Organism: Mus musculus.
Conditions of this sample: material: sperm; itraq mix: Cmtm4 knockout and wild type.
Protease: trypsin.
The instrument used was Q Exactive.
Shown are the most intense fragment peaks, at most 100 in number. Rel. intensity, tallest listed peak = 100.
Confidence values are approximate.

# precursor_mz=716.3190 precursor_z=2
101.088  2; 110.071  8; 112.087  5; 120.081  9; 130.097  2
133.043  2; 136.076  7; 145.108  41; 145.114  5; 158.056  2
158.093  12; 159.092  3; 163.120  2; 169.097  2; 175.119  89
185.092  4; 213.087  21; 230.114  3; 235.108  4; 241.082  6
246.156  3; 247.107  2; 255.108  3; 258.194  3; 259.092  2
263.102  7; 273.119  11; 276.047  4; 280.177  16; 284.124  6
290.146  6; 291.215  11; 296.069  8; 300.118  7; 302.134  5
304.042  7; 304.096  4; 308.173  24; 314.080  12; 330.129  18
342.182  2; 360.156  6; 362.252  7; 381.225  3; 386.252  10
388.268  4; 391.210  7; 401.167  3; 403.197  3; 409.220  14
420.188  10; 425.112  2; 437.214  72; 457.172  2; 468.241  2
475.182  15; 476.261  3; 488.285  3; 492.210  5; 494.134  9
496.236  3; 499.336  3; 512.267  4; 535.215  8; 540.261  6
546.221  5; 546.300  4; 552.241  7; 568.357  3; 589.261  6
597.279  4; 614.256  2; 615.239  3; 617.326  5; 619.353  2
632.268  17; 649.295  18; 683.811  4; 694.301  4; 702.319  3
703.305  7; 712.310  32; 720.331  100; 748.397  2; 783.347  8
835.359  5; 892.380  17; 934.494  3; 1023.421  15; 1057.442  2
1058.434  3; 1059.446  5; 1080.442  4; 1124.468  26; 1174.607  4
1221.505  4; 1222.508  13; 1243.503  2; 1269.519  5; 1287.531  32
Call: [+144.1021]-YTMGDAPDFDR (near certain)
Mods: an iTRAQ 4-plex tag on the N-terminus
Molecular formula: C59[13C]3H90N15[15N]O21S
Calculated mass: 1430.6258 Da
Error: -1.7 ppm
Explained intensity: 69%
Order not fixed by the main ion series: none
Identified fragments: 112.087: immonium R-NH3; 120.081: immonium F; 136.076: immonium Y; 145.108: whole tag; 158.093: y1-NH3; 169.097: internal AP; 175.119: y1; 185.092: internal PD-CO; 213.087: internal PD; 235.108: internal DF-CO; 263.102: internal DF; 273.119: y2-NH3; 280.177: a1; 284.124: internal DAP; 290.146: y2; 304.096: internal MGD; 308.173: b1; 360.156: internal PDF; 381.225: a2; 391.210: b2-H2O; 409.220: b2; 420.188: y3-NH3; 437.214: y3; 475.182: internal PDFD; 512.267: a3; 535.215: y4-NH3; 540.261: b3; 552.241: y4; 597.279: b4; 632.268: y5-NH3; 649.295: y5; 694.301: b5-H2O; 702.319: y6-H2O; 703.305: y6-NH3; 712.310: b5; 720.331: y6; 783.347: b6; 835.359: y7; 892.380: y8; 1023.421: y9; 1124.468: y10